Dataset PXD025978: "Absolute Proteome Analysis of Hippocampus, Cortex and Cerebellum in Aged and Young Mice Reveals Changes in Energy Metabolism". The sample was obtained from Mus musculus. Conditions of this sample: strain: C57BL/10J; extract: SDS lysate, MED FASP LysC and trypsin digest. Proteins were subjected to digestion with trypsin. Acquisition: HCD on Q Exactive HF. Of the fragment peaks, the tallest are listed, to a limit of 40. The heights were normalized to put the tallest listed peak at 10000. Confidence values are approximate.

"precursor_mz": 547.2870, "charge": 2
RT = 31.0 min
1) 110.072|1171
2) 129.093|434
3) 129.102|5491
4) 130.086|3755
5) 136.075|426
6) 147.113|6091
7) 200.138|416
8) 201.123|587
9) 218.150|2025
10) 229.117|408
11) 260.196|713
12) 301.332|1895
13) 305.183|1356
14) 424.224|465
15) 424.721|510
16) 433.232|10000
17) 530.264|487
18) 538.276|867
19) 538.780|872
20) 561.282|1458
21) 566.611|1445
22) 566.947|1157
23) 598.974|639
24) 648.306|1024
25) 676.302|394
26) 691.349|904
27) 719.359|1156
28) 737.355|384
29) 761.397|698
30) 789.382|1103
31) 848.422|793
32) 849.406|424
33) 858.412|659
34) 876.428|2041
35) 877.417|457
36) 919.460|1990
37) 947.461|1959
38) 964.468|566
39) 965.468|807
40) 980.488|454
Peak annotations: y8++ at 433.232 | y1 at 147.113 | y1-H2O at 129.102 | y1-NH3 at 130.086 | b8 at 876.428 | y2 at 218.150 | a9 at 919.460 | b9 at 947.461 | y3 at 305.183 | b7 at 789.382 | parent-NH3++ at 538.780 | parent-H2O++ at 538.276 | y8-NH3 at 848.422 | a7 at 761.397 | b8-H2O at 858.412 | a2 at 201.123 | y8-NH3++ at 424.721 | y8-H2O++ at 424.224 | y9 at 980.488 | y2-H2O at 200.138 | b2 at 229.117 | b6 at 676.302
Peptide: LDCRTSLSAK (0.99)
Molecular formula: C44H80N14O16S | Monoisotopic mass: 1092.5597 Da | Cleavages seen: 6 of 9 | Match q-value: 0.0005 | Precursor neutral mass: 1092.559 Da | Residues the ladder does not order: C3-S6